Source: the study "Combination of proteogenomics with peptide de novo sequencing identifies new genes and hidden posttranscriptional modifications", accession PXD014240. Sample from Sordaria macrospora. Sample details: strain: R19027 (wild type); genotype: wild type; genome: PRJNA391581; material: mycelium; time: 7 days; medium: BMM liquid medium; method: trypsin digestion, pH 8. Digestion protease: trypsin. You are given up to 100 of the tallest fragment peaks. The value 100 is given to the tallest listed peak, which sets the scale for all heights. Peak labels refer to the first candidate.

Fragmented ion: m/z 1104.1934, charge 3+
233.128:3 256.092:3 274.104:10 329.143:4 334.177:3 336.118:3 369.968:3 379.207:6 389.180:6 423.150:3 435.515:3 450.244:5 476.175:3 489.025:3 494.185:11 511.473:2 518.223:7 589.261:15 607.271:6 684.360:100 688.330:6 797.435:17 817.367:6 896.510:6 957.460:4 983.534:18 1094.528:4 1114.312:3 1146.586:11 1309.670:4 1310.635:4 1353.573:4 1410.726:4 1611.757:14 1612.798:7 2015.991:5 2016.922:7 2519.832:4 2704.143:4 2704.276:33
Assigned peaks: y3 379.207 | y4 450.244 | y6 684.360 | y7 797.435 | y8 896.510 | y9 983.534 | y10 1146.586 | y11 1309.670 | y12 1410.726 | y23 2704.276 | b3 274.104 | b5 494.185 | b6 607.271 | y28-NH3^2 1611.757 | b3-H2O 256.092 | b5-H2O 476.175 | b6-H2O 589.261 | internal QEA 329.143 | internal YGL 334.177 | internal DYG 336.118 | internal PYQ 389.180 | internal SDYG 423.150 | internal PYQE 518.223 | internal PYQEAV 688.330
Likeliest peptide: ASDYGLPYQEAVEYLSNTYYSVIPHAFGR, 0.90
Mods: none
Molecular formula: C153H216N36O47
Error: -1.1 ppm
Intensity explained: 82%
Bonds covered: 12 of 28
Taxon: Sordaria macrospora